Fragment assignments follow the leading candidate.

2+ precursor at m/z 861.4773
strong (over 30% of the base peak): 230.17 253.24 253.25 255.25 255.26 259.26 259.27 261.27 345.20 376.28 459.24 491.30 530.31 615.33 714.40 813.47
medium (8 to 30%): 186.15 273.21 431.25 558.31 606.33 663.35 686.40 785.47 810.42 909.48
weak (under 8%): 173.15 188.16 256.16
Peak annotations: 230.17 is intact tag; 256.16 is VGV internal; 345.20 is b(1); 376.28 is y(1); 431.25 is a(2); 459.24 is b(2); 491.30 is y(2); 530.31 is a(3); 558.31 is b(3); 606.33 is y(3); 615.33 is b(4); 663.35 is y(4); 686.40 is a(5); 714.40 is b(5); 785.47 is a(6); 810.42 is y(5); 813.47 is b(6); 909.48 is y(6)
First choice: (tmt)-DNVGVVVFGN(deam)DK(tmt), near certain
Molecular formula: C71[13C]8H126N16[15N]2O24
Theoretical neutral mass: 1720.9401 Da
Mass error: -0.1 ppm
Protein match: ATP synthase subunit alpha (MGAL_10B056553, A0A8B6CRC1)
Protein positions: 110-121
Measured neutral mass: 1720.940 Da
Residues whose order the peaks leave open: none

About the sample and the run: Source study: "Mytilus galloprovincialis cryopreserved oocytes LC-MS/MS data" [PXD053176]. The analysed material came from Mytilus galloprovincialis. The sample: material: oocytes; multiplexed conditions: seawater control, DMSO 1.5 M, ethylene glycol 1.5 M, each cryoprotectant with flash freezing or monitored slow freezing; fraction: 3. The digest was prepared with trypsin. The experiment used LTQ Orbitrap Elite as its mass spectrometer.